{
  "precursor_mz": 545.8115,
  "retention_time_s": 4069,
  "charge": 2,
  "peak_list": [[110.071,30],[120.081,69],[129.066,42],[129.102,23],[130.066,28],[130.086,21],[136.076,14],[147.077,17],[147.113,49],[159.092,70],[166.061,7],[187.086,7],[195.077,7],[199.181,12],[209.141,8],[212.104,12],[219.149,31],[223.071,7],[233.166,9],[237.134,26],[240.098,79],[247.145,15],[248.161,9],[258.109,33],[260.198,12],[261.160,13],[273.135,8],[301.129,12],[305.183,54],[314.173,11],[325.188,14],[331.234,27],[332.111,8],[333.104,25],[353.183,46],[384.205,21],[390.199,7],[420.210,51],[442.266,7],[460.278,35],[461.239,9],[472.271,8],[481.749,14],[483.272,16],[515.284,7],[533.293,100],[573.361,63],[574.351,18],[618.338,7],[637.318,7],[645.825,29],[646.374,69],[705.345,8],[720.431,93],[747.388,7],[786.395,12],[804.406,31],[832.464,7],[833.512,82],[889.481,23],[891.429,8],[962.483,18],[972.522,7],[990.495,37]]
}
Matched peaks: Imm-F (120.08); y1-H2O (129.10); y1-NH3 (130.09); y1 (147.11); b2-H2O (240.10); b2 (258.11); y2 (260.20); internal LEA (314.17); y3 (331.23); b3-H2O (353.18); y4-H2O (442.27); y4 (460.28); internal FLEA (461.24); y5 (573.36); y6 (720.43); y7 (833.51)
Proposed peptide: EQLFLEALK - very high, 99%
Chemical formula: C51H83N11O15 | Precursor mass error: +1.3 ppm | Share of listed intensity explained: 40% | Bonds covered: 7 of 8 | Order not shown by the fragments: E1-Q2
Probably mixed in: VFVHYTGWLLDGTK, charge 3, m/z 545.96; its peaks: b2 (247.15); y2 (248.16); y3 (305.18); y4 (420.21); b4 (483.27); y5 (533.29); y6 (646.37); b6 (747.39); b7 (804.41); y7 (832.46); y8 (889.48)

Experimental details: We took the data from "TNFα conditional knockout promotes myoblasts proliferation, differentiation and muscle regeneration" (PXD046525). Derived from Mus musculus. Proteins were cut into peptides with trypsin. The fragmentation method was HCD, and the measurements were made on Orbitrap Exploris 480.